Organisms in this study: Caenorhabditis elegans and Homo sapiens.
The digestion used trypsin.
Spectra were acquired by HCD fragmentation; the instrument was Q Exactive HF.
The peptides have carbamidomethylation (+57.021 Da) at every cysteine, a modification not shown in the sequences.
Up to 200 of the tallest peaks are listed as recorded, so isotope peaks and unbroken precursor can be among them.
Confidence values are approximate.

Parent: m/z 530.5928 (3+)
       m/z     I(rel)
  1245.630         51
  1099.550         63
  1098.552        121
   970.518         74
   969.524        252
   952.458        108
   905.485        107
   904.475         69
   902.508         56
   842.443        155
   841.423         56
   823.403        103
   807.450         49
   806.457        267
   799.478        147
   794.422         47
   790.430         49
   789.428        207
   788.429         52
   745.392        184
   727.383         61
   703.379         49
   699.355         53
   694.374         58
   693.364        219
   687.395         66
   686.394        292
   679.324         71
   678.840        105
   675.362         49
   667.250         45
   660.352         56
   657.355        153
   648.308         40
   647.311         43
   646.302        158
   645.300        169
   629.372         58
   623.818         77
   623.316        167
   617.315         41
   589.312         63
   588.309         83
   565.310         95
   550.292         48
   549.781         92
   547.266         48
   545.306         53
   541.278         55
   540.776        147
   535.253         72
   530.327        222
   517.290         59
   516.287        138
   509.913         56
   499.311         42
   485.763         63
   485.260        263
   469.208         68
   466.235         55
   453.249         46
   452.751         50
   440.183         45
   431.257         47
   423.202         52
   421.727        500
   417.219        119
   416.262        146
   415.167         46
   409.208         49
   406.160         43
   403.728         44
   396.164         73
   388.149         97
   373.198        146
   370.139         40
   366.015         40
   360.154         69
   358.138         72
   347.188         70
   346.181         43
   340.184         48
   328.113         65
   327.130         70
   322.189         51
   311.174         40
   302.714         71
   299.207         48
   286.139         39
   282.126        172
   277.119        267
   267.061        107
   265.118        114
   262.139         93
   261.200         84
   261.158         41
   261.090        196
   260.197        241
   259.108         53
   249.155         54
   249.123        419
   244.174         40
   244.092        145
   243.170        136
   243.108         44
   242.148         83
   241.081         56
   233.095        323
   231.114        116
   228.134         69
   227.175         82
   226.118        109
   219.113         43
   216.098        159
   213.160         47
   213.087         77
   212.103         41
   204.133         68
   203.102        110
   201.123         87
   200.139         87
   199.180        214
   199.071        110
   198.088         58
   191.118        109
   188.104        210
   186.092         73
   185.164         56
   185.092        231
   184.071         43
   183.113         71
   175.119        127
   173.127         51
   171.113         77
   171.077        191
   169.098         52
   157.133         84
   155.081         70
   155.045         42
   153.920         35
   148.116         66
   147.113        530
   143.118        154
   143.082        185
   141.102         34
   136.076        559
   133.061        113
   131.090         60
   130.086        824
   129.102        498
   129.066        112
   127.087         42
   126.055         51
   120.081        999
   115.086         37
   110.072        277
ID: NTEFEYLQRFDK
Est. probability: 0.99
Mods: none | Chemical formula: C72H104N18O23 | Mass error: +2.8 ppm | From protein: NADH dehydrogenase [ubiquinone] 1 alpha subcomplex subunit 7 (ndua-7, O02267) | Protein's organism: Caenorhabditis elegans
Annotated peaks: immonium F (120.08); y1-H2O (129.10); y1-NH3 (130.09); y1-NH3 M+1 (131.09); immonium Y (136.08); y1 (147.11); y1 M+1 (148.12); a2 (188.10); b2-H2O (198.09); b2-NH3 (199.07); b2 (216.10); y2 (262.14); b3-H2O (327.13); b3-NH3 (328.11); y5^2 (347.19); internal-EFE-H2O (388.15); y6^2 (403.73); internal-EFE (406.16); y3 (409.21); internal-FEY (440.18); y7^2 (485.26); y7^2 M+1 (485.76); y8-H2O^2 (540.78); y8-H2O^2 M+1 (541.28); internal-QRFD (547.27); y8^2 (549.78); y4 (565.31); y9^2 (623.32); y9^2 M+1 (623.82); y5-H2O (675.36); y10-H2O^2 (678.84); y10-NH3^2 (679.32); y5 (693.36); y5 M+1 (694.37); y6-NH3 (789.43); y6-NH3 M+1 (790.43); y6 (806.46); y7 (969.52); y8 (1098.55); y8 M+1 (1099.55); y9 (1245.63)